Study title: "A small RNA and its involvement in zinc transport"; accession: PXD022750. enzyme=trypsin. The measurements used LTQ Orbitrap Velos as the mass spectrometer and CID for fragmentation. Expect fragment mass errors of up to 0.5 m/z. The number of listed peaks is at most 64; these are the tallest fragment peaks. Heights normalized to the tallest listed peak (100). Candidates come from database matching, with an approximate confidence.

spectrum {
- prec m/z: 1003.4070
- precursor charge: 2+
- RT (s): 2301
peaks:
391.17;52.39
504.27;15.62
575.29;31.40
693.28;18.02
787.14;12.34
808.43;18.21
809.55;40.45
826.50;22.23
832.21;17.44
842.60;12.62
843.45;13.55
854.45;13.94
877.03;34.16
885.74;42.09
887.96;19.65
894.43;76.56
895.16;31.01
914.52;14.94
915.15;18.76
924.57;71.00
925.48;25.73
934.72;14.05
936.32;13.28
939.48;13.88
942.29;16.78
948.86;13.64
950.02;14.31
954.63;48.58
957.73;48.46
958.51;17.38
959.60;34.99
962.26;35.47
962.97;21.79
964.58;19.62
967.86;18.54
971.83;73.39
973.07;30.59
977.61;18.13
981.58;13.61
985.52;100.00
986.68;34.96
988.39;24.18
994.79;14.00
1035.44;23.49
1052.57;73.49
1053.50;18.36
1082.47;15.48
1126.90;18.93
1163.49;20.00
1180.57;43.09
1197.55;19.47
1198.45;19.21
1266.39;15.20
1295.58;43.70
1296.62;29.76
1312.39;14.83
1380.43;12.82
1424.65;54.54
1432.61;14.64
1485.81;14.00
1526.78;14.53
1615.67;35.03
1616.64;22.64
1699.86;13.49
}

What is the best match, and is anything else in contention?
AM[Oxidation]FDTEDQQDSM[Oxidation]ALTDR - 0.99

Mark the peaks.
- 391.17: y3
- 504.27: y4
- 575.29: y5
- 693.28: b6-H2O
- 808.43: b7-H2O
- 809.55: y7
- 826.50: b7
- 894.43: y15++
- 924.57: y8
- 925.48: y8 iso1
- 936.32: b8-H2O
- 954.63: b8
- 967.86: y16++
- 994.79: precursor-H2O++
- 1035.44: y9-NH3
- 1052.57: y9
- 1053.50: y9 iso1
- 1082.47: b9
- 1163.49: y10-NH3
- 1180.57: y10
- 1197.55: b10
- 1266.39: b11-H2O
- 1295.58: y11
- 1296.62: y11 iso1
- 1424.65: y12
- 1615.67: b14
- 1616.64: b14 iso1